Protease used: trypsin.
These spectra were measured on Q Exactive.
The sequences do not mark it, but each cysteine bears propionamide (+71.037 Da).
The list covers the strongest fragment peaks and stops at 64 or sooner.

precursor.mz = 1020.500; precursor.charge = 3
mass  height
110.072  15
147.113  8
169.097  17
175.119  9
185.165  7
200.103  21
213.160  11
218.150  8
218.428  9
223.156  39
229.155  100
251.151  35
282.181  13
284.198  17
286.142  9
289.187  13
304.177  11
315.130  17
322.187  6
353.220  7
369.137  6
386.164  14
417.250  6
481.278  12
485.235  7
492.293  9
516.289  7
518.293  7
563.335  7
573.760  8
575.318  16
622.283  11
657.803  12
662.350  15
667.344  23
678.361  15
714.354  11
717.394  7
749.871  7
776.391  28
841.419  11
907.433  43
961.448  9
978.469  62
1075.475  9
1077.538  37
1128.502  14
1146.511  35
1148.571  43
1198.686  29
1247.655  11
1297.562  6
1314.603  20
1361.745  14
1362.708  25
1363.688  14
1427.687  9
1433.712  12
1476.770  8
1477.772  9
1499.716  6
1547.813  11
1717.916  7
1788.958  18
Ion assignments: 147.113 = y1 +K, 218.150 = y2 +A, 289.187 = y3 +A, 417.250 = y4 +Q, 518.293 = y5 +T, 575.318 = y6 +G, 662.350 = y7 +S, 776.391 = y8 +N, 907.433 = y9 +M, 978.469 = y10 +A, 1077.538 = y11 +V, 1148.571 = y12 +A, 1247.655 = y13 +V, 1433.712 = y15 +AD, 213.160 = b2 +LV, 284.198 = b3 +A, 516.289 = b5 +MT, 1075.475 = b11, 1146.511 = b12 +A, 1314.603 = b14 +PA, 1427.687 = b15 +L, 961.448 = y10-17, 1128.502 = b12-18, 185.165 = a2, 169.097 = internal AP, 200.103 = internal AQ, 282.181 = internal PAL, 286.142 = internal ADV, 315.130 = internal QAD, 353.220 = internal APAL, 481.278 = internal PALAQ
Proposed peptide: LVAMTGDGTNDAPALAQADVAVAMNSGTQAAK [0.99]
PTMs: none
Calculated monoisotopic mass: 3058.4699 Da
Bond coverage: 21 of 31
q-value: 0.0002
Neutral mass: 3058.478 Da
Likely co-fragmented peptide: HIAGLADYPTVAIGGISIDR, charge 2, m/z 1020.05; its peaks: 175.119 = y1, 251.151 = b2, 322.187 = b3, 492.293 = b5, 563.335 = b6, 678.361 = b7, 717.394 = y7, 841.419 = b8, 1198.686 = y12, 1361.745 = y13, 1476.770 = y14, 1547.813 = y15, 1717.916 = y17, 1788.958 = y18